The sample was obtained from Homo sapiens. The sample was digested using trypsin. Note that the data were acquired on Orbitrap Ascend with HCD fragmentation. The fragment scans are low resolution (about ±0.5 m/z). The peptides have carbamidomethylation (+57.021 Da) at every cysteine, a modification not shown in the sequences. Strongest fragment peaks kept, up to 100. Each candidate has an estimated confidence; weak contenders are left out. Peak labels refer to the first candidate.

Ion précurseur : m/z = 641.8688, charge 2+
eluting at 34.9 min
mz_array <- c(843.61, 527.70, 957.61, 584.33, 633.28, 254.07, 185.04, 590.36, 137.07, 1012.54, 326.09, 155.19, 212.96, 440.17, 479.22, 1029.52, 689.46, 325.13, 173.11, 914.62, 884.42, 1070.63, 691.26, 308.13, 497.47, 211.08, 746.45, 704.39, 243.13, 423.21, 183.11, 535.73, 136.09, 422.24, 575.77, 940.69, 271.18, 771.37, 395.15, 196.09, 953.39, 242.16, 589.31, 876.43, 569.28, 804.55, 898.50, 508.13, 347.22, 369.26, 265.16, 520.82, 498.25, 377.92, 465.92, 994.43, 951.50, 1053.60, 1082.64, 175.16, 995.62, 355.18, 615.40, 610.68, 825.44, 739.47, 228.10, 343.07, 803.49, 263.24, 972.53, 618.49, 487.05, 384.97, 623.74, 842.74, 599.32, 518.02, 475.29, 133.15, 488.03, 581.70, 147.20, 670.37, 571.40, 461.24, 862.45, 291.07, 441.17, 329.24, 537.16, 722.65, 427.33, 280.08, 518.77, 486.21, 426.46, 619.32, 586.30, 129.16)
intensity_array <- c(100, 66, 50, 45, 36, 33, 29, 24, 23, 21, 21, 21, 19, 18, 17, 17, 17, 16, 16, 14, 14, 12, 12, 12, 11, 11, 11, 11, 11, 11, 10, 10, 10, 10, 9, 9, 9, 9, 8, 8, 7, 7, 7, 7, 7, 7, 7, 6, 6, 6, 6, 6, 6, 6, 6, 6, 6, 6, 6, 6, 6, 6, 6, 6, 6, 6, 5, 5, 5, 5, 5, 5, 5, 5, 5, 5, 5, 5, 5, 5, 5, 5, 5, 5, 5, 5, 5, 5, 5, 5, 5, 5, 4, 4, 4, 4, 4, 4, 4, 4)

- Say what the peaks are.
  155.19 is y1, 254.07 is y2, 369.26 is y3, 497.47 is y4, 746.45 is y6, 843.61 is y7, 957.61 is y8, 1070.63 is y9, 535.73 is y9^2, 584.33 is y10^2, 212.96 is b2, 326.09 is b3, 440.17 is b4, 537.16 is b5, 914.62 is b8, 1029.52 is b9, 137.07 is y1-18, 615.40 is y5-18, 825.44 is y7-18, 1053.60 is y9-17, 308.13 is b3-18, 423.21 is b4-17, 1012.54 is b9-17, 185.04 is a2, 422.24 is b4-18 or y7^2, 479.22 is y4-18 or y8^2, 441.17 is b4 M+1

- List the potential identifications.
  DPLNPIK(+8)QDVK(+8)
Reliability: 99%

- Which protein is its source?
  Inorganic pyrophosphatase (PPA1, Q15181), residues 64 to 74.

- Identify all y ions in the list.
  y1, y2, y3, y4, y6, y7, y8, y9 and y10.